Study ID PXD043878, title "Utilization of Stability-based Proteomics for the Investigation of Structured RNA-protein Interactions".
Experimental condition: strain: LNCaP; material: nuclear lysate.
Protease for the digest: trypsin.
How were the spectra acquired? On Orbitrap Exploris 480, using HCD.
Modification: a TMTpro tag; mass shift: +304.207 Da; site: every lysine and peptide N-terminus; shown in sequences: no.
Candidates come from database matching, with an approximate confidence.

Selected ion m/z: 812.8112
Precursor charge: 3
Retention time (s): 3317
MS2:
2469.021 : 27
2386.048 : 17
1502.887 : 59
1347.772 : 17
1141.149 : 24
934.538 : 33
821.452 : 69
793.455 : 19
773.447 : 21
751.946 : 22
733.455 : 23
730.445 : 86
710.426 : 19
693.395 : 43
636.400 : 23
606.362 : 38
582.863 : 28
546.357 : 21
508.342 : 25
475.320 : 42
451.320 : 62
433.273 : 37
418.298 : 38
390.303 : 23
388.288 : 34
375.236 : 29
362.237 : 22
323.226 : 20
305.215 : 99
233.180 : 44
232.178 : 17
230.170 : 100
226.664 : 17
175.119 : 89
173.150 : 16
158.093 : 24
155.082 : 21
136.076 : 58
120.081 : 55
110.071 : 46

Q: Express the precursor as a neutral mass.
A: The neutral mass is 2435.412 Da, from (m/z − 1.00728) × 3.

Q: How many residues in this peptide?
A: 16 residues long.

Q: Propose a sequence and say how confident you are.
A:
- LGMSQIPQKDLLETVR | confident, 99%

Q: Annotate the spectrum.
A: 305.215: intact tag | 175.119: y_1 | 730.445: y_6 | 821.452: b_5 | 1502.887: y_10 | 693.395: b_4 | 475.320: b_2 | 418.298: b_1 | 606.362: b_3 | 934.538: b_6 | 375.236: y_3 | 158.093: y_1-NH3 | 390.303: a_1 | 751.946: y_10 2+ | 773.447: PQKD internal | 793.455: a_5

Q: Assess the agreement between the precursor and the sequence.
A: The theoretical m/z is 812.8095, which gives an error of +2.1 ppm.

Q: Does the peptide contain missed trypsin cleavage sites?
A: Yes: after K9 (1 in all).

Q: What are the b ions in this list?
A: b1, b2, b3, b4, b5 and b6.

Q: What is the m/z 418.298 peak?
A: m/z 418.298, ion b_1, the first residue (L), charge 1+.